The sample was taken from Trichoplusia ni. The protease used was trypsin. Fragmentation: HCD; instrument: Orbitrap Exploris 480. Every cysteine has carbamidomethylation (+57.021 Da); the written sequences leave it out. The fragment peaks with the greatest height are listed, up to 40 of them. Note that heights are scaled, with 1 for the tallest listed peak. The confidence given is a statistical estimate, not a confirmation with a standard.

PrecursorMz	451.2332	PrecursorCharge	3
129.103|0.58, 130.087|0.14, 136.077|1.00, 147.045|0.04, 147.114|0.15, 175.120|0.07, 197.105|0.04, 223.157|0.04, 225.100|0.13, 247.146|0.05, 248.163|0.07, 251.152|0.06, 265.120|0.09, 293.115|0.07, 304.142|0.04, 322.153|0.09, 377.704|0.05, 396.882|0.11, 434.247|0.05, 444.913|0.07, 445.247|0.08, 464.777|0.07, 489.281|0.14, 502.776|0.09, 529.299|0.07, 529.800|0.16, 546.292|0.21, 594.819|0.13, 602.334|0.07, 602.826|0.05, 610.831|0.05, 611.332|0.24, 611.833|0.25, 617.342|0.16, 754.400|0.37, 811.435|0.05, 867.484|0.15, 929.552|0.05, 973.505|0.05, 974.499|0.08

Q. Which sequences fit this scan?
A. YPSHIHQSLNR
Confidence in the match: confident

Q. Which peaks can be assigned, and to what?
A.
ion	m/z
y1	175.120
y4	489.281
y5	617.342
y6	754.400
y6++	377.704
y7	867.484
y7++	434.247
y8++	502.776
y9++	546.292
y10++	594.819
y10+++	396.882
internal SH-CO	197.105
internal HI-CO	223.157
internal SH	225.100
internal HI	251.152
internal PSH-H2O	304.142
internal PSH	322.153
imm(Y)	136.077